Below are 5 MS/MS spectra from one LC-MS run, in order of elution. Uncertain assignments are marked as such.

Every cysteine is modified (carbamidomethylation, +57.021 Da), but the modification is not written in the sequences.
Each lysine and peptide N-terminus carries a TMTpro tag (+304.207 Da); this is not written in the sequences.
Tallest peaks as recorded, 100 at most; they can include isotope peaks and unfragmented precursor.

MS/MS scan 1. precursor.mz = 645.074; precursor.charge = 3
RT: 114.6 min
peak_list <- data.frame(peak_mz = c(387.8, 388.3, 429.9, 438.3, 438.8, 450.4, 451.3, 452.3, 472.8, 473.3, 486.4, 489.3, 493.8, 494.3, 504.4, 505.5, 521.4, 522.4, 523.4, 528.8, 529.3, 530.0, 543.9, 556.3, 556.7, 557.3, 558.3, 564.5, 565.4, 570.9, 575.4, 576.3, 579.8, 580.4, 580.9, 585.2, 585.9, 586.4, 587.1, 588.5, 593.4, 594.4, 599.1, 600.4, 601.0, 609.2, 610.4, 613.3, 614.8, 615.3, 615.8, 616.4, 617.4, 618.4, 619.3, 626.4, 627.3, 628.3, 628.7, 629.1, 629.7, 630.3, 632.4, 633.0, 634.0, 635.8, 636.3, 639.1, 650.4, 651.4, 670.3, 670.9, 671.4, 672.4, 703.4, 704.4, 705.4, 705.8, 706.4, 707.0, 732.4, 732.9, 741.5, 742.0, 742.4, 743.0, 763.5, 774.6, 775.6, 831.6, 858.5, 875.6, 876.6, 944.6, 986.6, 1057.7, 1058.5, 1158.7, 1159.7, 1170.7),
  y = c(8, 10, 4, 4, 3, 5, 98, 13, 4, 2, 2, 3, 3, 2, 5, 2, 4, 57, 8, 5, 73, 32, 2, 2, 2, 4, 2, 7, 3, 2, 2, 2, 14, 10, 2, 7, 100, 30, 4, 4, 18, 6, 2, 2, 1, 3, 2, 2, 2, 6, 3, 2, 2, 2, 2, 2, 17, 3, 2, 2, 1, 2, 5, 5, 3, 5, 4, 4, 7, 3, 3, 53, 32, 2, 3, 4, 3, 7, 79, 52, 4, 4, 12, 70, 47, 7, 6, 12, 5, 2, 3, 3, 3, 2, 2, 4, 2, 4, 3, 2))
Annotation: none
Likeliest peptide: none found
Measured neutral mass: 1932.200 Da

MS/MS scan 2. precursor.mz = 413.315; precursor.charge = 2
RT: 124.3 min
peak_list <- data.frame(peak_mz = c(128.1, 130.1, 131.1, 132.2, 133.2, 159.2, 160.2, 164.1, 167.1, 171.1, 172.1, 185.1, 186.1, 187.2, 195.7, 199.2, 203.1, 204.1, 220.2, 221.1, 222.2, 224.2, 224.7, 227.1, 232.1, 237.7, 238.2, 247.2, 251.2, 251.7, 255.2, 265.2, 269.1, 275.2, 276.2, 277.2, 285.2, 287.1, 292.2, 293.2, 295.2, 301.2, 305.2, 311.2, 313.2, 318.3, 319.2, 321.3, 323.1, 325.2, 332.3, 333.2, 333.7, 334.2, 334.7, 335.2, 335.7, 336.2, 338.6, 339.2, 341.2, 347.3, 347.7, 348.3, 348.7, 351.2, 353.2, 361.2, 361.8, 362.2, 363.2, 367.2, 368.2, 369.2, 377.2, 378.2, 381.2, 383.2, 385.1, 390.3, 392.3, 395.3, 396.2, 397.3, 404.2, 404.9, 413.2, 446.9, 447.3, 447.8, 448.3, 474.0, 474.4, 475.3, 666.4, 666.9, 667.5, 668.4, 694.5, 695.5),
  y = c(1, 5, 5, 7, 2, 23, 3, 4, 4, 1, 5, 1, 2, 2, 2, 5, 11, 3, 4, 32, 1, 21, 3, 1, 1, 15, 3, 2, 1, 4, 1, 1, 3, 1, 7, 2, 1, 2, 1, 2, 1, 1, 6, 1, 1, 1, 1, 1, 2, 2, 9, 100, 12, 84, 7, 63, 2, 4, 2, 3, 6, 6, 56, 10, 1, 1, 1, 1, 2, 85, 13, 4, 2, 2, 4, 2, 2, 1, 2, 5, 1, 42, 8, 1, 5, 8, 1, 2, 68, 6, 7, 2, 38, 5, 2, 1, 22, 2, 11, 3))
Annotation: none
Likeliest peptide: none found
Measured neutral mass: 824.615 Da

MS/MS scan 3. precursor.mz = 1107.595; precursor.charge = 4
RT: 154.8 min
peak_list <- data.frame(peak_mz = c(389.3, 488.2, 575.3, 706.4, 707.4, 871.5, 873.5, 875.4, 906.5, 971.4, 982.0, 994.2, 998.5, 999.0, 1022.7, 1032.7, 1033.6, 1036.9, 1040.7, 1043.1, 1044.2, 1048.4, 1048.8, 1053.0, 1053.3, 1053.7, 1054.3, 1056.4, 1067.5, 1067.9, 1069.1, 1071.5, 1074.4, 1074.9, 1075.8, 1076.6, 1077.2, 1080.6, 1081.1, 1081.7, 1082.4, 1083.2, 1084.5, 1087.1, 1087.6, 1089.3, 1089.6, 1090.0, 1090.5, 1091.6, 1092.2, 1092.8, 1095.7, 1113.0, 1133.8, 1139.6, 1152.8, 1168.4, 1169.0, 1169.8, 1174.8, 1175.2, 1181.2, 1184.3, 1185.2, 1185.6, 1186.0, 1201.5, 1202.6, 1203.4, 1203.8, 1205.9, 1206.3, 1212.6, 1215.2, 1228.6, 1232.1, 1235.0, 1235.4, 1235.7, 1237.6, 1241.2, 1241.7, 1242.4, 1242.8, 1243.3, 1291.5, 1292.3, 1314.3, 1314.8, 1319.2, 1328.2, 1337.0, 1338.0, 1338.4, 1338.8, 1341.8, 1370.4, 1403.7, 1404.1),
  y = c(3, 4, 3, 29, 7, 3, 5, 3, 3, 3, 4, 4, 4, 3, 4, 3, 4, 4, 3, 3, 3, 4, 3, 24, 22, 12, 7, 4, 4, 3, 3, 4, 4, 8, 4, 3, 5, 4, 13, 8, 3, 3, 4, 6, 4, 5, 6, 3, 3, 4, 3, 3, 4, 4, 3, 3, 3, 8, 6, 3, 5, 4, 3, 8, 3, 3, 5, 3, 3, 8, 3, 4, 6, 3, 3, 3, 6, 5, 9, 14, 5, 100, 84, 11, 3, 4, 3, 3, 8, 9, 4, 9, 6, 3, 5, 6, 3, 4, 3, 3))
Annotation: none
Likeliest peptide: unknown
Measured neutral mass: 4426.351 Da

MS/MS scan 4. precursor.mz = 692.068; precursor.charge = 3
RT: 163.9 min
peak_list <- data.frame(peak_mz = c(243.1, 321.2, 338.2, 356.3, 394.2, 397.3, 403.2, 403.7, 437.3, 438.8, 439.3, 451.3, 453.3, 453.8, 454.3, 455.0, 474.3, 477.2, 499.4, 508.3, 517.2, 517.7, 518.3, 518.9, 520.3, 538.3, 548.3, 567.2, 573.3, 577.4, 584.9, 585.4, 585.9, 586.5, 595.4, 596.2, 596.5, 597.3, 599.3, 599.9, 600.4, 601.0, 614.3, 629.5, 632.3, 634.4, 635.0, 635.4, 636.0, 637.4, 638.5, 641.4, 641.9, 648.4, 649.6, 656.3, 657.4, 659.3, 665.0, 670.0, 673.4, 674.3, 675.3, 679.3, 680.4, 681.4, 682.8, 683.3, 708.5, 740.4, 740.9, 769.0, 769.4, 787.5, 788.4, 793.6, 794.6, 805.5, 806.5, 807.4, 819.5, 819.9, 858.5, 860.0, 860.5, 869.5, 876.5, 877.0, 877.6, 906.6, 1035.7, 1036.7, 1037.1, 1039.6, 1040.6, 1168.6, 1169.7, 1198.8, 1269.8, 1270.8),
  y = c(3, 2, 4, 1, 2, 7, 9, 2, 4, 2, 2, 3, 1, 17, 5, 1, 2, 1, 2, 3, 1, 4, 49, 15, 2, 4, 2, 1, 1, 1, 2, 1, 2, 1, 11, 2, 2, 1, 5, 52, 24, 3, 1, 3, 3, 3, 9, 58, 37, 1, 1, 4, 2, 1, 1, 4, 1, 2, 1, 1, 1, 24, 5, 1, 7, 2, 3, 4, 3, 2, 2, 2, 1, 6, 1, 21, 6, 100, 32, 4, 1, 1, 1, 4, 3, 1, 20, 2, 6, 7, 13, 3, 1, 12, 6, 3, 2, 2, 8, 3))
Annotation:
338.2 → y2
437.3 → y3
538.3 → y4
595.4 → y5
708.5 → y6
805.5 → y7
403.2 → y7 2+
876.5 → y8
1039.6 → y9
1168.6 → y10
641.4 → y11 2+
680.4 → b3
793.6 → b4
906.6 → b5
453.8 → b5 2+
1035.7 → b6
518.3 → b6 2+
599.9 → b7 2+
1269.8 → b8
635.4 → b8 2+
321.2 → y2-NH3
787.5 → y7-H2O
681.4 → b3 isotope
788.4 → y7-H2O isotope
794.6 → b4 isotope
806.5 → y7 isotope
1036.7 → b6 isotope
1040.6 → y9 isotope
1169.7 → y10 isotope
1270.8 → b8 isotope
Likeliest peptide: VYLILEYAPLGTVYR (confidence 99%)
Measured neutral mass: 2073.182 Da

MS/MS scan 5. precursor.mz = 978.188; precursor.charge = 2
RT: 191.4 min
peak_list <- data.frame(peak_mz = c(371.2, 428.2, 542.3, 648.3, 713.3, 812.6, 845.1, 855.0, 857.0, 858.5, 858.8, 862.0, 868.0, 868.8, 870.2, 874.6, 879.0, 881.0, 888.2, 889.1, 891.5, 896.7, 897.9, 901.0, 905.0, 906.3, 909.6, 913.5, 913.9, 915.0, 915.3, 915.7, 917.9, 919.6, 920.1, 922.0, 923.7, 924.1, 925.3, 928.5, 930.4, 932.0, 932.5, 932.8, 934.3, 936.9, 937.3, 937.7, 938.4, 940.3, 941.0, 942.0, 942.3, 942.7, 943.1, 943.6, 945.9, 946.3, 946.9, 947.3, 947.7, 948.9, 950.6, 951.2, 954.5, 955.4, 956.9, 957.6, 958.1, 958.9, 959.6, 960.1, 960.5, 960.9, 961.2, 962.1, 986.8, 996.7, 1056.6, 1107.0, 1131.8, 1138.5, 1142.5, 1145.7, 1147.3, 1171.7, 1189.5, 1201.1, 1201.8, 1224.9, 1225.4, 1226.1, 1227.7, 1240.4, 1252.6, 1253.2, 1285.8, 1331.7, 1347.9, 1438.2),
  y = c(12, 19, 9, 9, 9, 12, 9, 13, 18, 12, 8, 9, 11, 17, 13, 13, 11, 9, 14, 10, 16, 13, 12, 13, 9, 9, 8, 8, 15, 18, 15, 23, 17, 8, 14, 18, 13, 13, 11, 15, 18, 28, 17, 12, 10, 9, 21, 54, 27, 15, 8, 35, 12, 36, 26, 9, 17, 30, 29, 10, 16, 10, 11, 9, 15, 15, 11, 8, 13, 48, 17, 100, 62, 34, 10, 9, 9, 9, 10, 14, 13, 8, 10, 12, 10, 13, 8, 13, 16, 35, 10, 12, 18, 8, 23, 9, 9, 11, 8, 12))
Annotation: none
Likeliest peptide: no confident match
Measured neutral mass: 1954.361 Da

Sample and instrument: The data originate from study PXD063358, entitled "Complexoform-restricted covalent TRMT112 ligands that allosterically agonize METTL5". Source species: Homo sapiens. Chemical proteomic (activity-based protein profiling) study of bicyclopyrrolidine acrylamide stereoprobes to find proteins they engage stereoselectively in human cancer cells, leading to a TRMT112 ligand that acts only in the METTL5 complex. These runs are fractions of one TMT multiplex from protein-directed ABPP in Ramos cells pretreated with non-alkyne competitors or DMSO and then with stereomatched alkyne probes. Sample conditions: strain: Ramos; material: cells; extract: streptavidin enrichment of probe-labelled proteins (protein-directed ABPP); method: TMT multiplex, MS3, Orbitrap; multiplexed conditions: DMSO or competitors FWG-1A, FWG-1B, FWG-2A, FWG-2B (50 µM, 3 h) followed by alkyne probes FWG-3A, FWG-3B, FWG-4A, FWG-4B (10 µM, 1 h); fraction: 01. The sample was digested using trypsin. Fragment ions were generated by CID. Fragment masses are of low resolution, good to about 0.5 m/z.